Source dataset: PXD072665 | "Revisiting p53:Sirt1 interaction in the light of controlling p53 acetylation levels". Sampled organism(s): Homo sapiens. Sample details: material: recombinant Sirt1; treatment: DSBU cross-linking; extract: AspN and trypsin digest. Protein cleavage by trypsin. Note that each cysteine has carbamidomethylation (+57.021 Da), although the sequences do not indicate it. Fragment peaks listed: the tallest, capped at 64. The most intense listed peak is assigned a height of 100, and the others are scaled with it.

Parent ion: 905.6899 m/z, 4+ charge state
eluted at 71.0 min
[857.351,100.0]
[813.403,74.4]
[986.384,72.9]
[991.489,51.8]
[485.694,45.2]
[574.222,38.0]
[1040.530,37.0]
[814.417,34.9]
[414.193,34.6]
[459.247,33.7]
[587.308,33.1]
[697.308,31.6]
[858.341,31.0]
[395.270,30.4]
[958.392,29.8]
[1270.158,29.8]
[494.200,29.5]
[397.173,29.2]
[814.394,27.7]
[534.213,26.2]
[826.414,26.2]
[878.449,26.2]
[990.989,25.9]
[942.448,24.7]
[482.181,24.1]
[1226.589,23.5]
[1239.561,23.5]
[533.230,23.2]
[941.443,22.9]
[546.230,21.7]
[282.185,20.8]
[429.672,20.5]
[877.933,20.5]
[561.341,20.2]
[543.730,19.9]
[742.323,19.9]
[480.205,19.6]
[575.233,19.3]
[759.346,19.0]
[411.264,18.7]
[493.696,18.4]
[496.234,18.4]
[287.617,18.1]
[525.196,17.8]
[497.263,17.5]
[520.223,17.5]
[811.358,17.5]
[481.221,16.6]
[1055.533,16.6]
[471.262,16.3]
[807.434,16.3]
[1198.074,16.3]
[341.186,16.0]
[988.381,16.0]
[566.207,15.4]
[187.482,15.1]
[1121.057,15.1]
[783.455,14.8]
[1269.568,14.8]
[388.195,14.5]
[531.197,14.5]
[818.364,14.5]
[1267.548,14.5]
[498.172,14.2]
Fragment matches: y3 +FHR = 459.247 | y4 +Q = 587.308 | y6 +PE = 813.403 | y8 +NL = 1040.530 | y14 2+ = 877.933 | y15 2+ +E = 942.448 | y16 2+ +P = 990.989 | b3 +CPR = 414.193 | b4 +C = 574.222 | b4 2+ = 287.617 | b6 +PA = 742.323 | b7 +D = 857.351 | b8 +E = 986.384 | b8 2+ = 493.696 | b11 +PLA = 1267.548 | b3-NH3 = 397.173 | a4 = 546.230 | a8 = 958.392 | a11 = 1239.561 | int PRCPAD = 697.308 | y16 2+ isotope = 991.489
Peptide: CPRCPADEPLAIMKPEIVFFGENLPEQFHR with a sodium ion in place of a proton (+21.982 Da) (unlocalised)
Estimated confidence: 40%
Next best: something else (60%)
Neutral mass: 3618.730 Da